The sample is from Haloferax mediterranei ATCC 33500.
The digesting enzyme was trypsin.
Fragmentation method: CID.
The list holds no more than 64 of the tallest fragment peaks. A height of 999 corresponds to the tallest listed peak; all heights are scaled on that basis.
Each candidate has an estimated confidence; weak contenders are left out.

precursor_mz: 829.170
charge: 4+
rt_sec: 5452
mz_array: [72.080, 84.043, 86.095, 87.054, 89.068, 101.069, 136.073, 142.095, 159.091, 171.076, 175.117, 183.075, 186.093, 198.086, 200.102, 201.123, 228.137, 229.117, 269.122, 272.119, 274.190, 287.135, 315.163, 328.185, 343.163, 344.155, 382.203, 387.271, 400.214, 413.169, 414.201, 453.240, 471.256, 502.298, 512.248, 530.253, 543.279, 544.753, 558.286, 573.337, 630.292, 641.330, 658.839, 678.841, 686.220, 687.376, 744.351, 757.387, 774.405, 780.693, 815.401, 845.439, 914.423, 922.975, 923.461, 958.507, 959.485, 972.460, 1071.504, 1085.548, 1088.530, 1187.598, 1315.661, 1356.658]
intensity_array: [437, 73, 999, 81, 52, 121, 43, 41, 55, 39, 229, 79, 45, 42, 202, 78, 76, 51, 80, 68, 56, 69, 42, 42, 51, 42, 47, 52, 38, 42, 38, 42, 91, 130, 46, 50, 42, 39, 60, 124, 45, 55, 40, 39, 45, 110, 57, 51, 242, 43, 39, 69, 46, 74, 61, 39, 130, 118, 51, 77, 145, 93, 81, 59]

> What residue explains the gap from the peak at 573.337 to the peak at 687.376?
The separation is 114.039, consistent with asparagine (N) at residue mass 114.043.

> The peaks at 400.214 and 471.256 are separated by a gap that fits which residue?
Delta = 71.042; match: alanine (A) (residue mass 71.037).

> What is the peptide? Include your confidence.
AQSLASGELDIVDGLGAQSSVQVENASNADLVR - high

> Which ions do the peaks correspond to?
175.117 (y(1)), 274.190 (y(2)), 387.271 (y(3)), 502.298 (y(4)), 573.337 (y(5)), 687.376 (y(6)), 774.405 (y(7)), 845.439 (y(8)), 959.485 (y(9)), 1088.530 (y(10)), 1187.598 (y(11)), 1315.661 (y(12)), 200.102 (b(2)), 287.135 (b(3)), 400.214 (b(4)), 471.256 (b(5)), 558.286 (b(6)), 744.351 (b(8)), 972.460 (b(10)), 1085.548 (b(11)), 1356.658 (b(14)), 757.387 (y(7)-NH3), 1071.504 (y(10)-NH3), 183.075 (b(2)-NH3), 269.122 (b(3)-H2O), 382.203 (b(4)-H2O), 453.240 (b(5)-H2O), 201.123 (internal SL), 229.117 (internal LD), 315.163 (internal SVQ), 328.185 (internal DIV), 343.163 (internal VEN), 344.155 (internal GAQS), 72.080 (V immonium), 84.043 (E-H2O immonium), 86.095 (L/I immonium), 87.054 (N immonium)

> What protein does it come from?
ABC transporter substrate-binding protein (oppA, I3R270), residues 273 to 305.

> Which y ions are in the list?
y1, y2, y3, y4, y5, y6, y7, y8, y9, y10, y11 and y12.

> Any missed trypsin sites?
There are none.

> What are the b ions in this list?
b2, b3, b4, b5, b6, b8, b10, b11 and b14.